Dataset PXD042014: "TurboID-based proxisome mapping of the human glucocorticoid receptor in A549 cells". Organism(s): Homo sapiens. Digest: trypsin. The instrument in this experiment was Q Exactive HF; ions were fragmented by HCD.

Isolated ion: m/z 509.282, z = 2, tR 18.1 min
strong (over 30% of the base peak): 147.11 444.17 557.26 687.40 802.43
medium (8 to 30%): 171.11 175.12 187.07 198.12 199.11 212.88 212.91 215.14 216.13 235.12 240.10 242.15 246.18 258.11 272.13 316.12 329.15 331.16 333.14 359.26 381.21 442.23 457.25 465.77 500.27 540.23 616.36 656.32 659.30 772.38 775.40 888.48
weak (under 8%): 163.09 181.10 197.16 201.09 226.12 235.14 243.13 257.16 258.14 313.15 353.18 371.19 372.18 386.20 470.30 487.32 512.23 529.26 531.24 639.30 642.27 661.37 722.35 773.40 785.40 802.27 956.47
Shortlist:
* SKDAEQLVK 0.99
PTMs: none; Formula: C43H76N12O16; Calculated monoisotopic mass: 1016.5502 Da; Intensity explained: 65%; Backbone bonds with an ion: 8 of 8; Source protein: Zinc finger protein 609 (ZNF609, O15014); Location: 864-872; Protein's organism: Homo sapiens
Assignments: 802.43 (y7), 147.11 (y1), 444.17 (int DAEQ), 687.40 (y6), 216.13 (b2), 316.12 (int DAE), 258.11 (int EQ), 246.18 (y2), 329.15 (int AEQ), 359.26 (y3), 659.30 (b6), 198.12 (b2-H2O), 616.36 (y5), 199.11 (b2-NH3), 331.16 (b3), 240.10 (int EQ-H2O), 187.07 (int DA), 242.15 (int QL), 442.23 (int AEQL), 772.38 (b7), 457.25 (y8-NH3++), 500.27 (prec-H2O++), 465.77 (y8++), 371.19 (int EQL), 470.30 (y4-NH3), 313.15 (b3-H2O), 353.18 (int EQL-H2O), 487.32 (y4), 785.40 (y7-NH3), 201.09 (int AE), 531.24 (b5), 642.27 (b6-NH3)